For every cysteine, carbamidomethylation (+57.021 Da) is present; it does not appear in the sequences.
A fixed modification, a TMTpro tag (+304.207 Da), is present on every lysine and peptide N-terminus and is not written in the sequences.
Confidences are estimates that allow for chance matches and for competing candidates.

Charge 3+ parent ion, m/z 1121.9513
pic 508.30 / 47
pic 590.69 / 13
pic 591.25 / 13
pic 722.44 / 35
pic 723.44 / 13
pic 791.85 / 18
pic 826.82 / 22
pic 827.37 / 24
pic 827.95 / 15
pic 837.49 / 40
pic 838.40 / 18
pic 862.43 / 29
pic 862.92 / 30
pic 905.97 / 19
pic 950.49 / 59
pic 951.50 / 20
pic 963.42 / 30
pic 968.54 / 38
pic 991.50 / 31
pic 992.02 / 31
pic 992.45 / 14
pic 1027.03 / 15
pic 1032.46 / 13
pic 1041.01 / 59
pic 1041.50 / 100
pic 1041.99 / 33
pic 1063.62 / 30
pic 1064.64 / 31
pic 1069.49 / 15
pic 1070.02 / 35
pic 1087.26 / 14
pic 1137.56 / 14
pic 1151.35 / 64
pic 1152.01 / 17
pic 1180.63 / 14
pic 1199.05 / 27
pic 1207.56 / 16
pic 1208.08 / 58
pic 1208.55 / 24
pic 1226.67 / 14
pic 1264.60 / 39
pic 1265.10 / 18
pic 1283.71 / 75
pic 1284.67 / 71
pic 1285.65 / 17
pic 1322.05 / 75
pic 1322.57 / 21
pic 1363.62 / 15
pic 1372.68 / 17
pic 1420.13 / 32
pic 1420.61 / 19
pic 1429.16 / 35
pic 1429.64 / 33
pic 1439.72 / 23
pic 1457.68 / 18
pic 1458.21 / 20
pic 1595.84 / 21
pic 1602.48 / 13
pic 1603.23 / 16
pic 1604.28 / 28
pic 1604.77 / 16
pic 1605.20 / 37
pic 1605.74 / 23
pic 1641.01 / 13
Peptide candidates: {"CAKPDTATQAASNGVGYLLDTLGK": 0.99}
Modified residues: only the fixed ones; Chemical formula: C128[13C]21H246N32[15N]6O46S; Mass error: -0.2 ppm; Matched intensity: 61%; Cleavages seen: 17 of 23; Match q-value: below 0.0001; Taxon: Streptomyces formicae; Residues whose order the peaks leave open: C1-K3, P4-D5, T6-Q9
Fragment ions: 1041.50 b15++, 1283.71 y9, 1322.05 b20++, 1284.67 y9 isotope, 1151.35 b17++, 950.49 y6, 1208.08 b18++, 508.30 y2, 837.49 y5, 1264.60 b19++ or b6-NH3, 968.54 b3, 1070.02 b16++, 722.44 y4, 1429.16 b22++, 991.50 b14++, 963.42 b13++, 862.92 b11++, 1063.62 y7, 827.37 b10++, 1439.72 y11, 905.97 b12++, 791.85 b9++, 838.40 y5 isotope, 1457.68 b23++, 1372.68 b21++, 1363.62 b21-NH3++ or b21-H2O++, 1226.67 y8, 1180.63 b5, 1032.46 b15-NH3++ or b15-H2O++, 723.44 y4 isotope, 1641.01 y13, 591.25 b5++

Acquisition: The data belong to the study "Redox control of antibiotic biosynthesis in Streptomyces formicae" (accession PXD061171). Sample from Streptomyces formicae. Sample details: material: whole-cell biomass; medium: SFM agar; time: 5 days growth. Enzyme: trypsin. Precursors were fragmented using CID; instrument: Orbitrap Eclipse. Fragments were measured at unit resolution, so match them within 0.5 m/z.